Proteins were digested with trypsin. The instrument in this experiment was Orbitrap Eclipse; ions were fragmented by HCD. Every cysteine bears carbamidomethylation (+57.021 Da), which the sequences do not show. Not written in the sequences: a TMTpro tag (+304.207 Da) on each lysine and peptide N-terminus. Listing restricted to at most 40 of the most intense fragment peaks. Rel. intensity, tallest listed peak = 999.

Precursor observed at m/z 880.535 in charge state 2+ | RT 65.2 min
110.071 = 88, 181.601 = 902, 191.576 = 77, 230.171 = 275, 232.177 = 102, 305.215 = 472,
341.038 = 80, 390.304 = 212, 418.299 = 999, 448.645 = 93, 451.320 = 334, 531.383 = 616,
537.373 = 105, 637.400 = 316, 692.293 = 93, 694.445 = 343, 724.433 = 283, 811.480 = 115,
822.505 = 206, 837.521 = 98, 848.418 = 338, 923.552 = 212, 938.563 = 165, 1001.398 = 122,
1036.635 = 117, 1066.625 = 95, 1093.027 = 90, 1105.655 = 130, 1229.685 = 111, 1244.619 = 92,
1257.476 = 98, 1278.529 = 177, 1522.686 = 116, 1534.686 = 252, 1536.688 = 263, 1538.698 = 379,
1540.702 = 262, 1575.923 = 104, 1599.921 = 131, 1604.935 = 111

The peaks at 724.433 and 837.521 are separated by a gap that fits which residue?
Difference 113.088, in line with leucine or isoleucine (L/I) (residue mass 113.084).

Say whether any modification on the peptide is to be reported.
No modifications to list.

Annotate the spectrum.
305.215  tag ion
390.304  a1
418.299  b1
451.320  y1
531.383  b2
637.400  y2
694.445  b3
724.433  y3
822.505  b4
837.521  y4
923.552  b5
938.563  y5
1036.635  b6
1066.625  y6
1105.655  b7-H2O
1229.685  y7

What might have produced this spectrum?
LIYQTLSWK (prob. 0.99)

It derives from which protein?
Poly(A)-specific ribonuclease PARN (Parn, Q8VDG3), residues 205 to 213.

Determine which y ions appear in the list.
y1, y2, y3, y4, y5, y6 and y7.

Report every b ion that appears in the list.
b1, b2, b3, b4, b5 and b6.

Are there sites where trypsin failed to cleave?
There are none.